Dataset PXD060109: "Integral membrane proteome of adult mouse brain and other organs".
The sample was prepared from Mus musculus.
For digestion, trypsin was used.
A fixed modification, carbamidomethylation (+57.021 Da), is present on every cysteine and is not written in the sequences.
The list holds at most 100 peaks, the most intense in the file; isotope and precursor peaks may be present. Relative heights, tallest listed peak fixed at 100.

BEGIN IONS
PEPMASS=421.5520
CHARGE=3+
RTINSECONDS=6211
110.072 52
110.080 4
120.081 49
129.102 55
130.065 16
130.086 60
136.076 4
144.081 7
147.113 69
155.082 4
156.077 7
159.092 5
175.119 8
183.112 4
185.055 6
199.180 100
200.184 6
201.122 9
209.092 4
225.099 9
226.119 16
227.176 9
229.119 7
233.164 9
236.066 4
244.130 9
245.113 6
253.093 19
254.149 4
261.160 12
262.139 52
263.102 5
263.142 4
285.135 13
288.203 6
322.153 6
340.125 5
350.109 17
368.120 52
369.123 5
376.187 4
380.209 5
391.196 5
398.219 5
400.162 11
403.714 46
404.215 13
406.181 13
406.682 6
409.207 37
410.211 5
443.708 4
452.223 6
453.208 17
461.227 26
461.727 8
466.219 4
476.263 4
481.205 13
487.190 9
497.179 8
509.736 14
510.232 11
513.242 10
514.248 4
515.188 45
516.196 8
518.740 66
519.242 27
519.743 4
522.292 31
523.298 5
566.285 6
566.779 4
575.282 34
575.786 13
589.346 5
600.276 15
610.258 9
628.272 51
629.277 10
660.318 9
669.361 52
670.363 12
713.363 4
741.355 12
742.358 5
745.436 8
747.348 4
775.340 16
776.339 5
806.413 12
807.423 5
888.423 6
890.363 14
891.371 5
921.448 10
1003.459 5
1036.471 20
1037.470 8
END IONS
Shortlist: unidentified
Precursor neutral mass: 1261.634 Da